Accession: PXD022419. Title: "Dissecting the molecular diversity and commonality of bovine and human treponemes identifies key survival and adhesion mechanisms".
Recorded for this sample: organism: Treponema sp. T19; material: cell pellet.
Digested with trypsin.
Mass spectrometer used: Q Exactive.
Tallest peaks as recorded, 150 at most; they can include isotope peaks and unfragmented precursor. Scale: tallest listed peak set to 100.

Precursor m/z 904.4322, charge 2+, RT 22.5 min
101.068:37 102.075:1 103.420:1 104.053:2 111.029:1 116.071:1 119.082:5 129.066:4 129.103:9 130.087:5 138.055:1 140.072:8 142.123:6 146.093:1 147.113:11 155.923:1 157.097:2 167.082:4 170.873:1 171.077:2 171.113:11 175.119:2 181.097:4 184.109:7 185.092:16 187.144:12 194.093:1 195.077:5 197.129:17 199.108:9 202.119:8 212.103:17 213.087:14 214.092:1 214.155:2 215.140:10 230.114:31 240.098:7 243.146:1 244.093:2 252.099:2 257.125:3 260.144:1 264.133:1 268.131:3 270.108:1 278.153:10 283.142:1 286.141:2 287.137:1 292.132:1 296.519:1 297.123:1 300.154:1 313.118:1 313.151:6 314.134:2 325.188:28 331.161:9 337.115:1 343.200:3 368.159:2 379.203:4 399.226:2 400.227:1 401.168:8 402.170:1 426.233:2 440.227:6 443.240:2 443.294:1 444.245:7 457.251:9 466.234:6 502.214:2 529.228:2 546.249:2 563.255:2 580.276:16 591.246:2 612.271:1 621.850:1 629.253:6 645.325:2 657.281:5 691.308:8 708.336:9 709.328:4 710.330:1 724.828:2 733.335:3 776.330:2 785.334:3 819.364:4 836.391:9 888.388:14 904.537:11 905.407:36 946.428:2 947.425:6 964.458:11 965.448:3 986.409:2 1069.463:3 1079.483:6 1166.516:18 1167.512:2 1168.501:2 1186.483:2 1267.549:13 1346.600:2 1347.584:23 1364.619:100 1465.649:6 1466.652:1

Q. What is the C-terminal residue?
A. Lysine (K).

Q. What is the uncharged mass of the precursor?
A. 1806.850 Da, where the mass equals 2 times (m/z − 1.00728).

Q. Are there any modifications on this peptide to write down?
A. Modifications to report: none.

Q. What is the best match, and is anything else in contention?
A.
* ITQTPTSDQQQNSTMK, probability 99%

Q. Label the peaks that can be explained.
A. 1364.619 [y12] | 230.114 [internal TQ] | 325.188 [b3-H2O] | 1347.584 [y12-NH3] | 1166.516 [y10] | 197.129 [b2-H2O] | 212.103 [internal TQ-H2O] | 580.276 [y5] | 1267.549 [y11] | 187.144 [a2] | 964.458 [y8] | 171.113 [internal TP-CO] | 147.113 [y1] | 215.140 [b2] | 278.153 [y2] | 199.108 [internal TP] | 836.391 [y7] | 129.103 [y1-H2O] | 331.161 [internal TQT] | 708.336 [y6] | 202.119 [internal TQ-CO] | 691.308 [y6-NH3] | 401.168 [internal PTSD] | 444.245 [b4] | 947.425 [y8-NH3] | 466.234 [y4] | 1079.483 [y9] | 313.151 [internal TQT-H2O] | 1465.649 [y13] | 657.281 [internal PTSDQQ] | 130.087 [y1-NH3] | 181.097 [internal TP-H2O] | 379.203 [y3] | 819.364 [y7-NH3] | 257.125 [internal QQ] | 268.131 [internal PTS-H2O] | 733.335 [y13(2+)] | 343.200 [b3] | 563.255 [y5-NH3] | 529.228 [internal PTSDQ] | 244.093 [internal DQ] | 1346.600 [y12-H2O] | 426.233 [b4-H2O] | 724.828 [y13-NH3(2+)] | 946.428 [y8-H2O] | 286.141 [internal PTS] | 1167.512 [y10 13C] | 104.053 [immonium M] | 260.144 [y2-H2O] | 300.154 [internal TPT] | 1466.652 [y13 13C] | 402.170 [internal PTSD 13C]